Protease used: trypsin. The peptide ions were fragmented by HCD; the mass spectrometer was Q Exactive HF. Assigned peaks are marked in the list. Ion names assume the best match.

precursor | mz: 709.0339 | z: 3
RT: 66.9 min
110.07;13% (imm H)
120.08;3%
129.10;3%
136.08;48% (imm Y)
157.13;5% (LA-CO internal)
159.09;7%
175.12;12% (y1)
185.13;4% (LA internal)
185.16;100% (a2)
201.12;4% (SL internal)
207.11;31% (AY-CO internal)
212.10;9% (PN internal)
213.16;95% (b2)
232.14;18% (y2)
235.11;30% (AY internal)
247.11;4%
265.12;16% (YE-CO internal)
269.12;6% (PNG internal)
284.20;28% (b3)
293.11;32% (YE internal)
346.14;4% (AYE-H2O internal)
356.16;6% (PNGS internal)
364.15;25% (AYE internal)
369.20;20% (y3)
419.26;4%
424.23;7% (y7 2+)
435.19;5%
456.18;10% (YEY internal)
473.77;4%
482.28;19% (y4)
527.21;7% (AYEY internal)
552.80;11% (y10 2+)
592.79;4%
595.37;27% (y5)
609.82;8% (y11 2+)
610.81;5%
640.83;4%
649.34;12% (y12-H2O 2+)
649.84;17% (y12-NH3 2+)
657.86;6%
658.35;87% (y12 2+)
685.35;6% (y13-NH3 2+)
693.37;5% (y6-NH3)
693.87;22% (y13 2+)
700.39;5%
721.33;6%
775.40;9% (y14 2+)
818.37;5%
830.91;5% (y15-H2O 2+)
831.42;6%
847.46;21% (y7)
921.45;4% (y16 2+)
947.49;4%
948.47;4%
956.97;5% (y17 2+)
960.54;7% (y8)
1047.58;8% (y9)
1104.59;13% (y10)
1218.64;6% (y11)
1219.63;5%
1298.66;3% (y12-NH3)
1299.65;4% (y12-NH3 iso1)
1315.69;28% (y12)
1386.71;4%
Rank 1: VLAYEYAPNGSLHDILHGR (confidence 99%)
Mods: none | Precursor mass error: +2.2 ppm | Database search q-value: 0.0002 | Neutral mass: 2124.080 Da | Stretches of unproven order: V1-L2, Y4-E5, H13-D14